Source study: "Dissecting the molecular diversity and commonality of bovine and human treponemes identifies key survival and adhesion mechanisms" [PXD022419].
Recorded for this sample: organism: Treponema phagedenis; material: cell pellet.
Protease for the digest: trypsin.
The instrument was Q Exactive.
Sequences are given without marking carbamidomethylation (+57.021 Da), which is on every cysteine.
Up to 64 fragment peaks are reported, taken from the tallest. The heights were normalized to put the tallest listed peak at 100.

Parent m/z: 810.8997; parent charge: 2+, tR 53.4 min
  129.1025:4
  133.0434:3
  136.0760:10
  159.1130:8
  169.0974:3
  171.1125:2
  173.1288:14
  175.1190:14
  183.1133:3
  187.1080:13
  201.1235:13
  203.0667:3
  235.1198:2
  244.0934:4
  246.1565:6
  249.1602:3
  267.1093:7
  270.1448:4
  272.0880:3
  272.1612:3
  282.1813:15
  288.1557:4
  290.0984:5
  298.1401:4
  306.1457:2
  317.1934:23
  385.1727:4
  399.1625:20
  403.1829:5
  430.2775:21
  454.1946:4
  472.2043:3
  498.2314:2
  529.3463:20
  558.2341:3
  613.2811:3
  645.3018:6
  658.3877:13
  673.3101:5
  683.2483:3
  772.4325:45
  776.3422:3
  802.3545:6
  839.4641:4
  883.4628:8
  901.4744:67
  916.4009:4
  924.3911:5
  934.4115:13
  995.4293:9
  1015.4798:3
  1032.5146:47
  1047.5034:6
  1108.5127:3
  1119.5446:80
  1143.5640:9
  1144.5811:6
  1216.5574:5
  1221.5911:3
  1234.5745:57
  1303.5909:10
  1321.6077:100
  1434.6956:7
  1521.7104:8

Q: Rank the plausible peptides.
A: VSLSDSMENEVIAAR, 99%

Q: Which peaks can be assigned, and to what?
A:
m/z 1321.6077: y12+
m/z 1119.5446: y10+
m/z 901.4744: y8+
m/z 1234.5745: y11+
m/z 1032.5146: y9+
m/z 772.4325: y7+
m/z 317.1934: y3+
m/z 430.2775: y4+
m/z 529.3463: y5+
m/z 282.1813: b3-H2O+
m/z 173.1288: internal SL-CO
m/z 175.1190: y1+
m/z 187.1080: b2+
m/z 201.1235: internal SL
m/z 658.3877: y6+
m/z 1303.5909: y12-H2O+
m/z 1521.7104: y14+
m/z 883.4628: y8-H2O+
m/z 159.1130: a2+
m/z 1434.6956: y13+
m/z 246.1565: y2+
m/z 1216.5574: y11-H2O+
m/z 403.1829: internal SLSD
m/z 290.0984: internal SDS
m/z 244.0934: internal EN
m/z 270.1448: internal SLS-H2O
m/z 288.1557: internal SLS
m/z 169.0974: b2-H2O+
m/z 472.2043: internal ENEV
m/z 1015.4798: y9-NH3+
m/z 203.0667: internal SD
m/z 272.0880: internal SDS-H2O
m/z 183.1133: internal SL-H2O
Likely interfering peptide: LGTGSCIGTMFVHEN (2+, m/z 811.87): b2+ 171.1125, b3+ 272.1612, y3+ 399.1625, y4+ 498.2314, y5+ 645.3018, y6+ 776.3422, y8+ 934.4115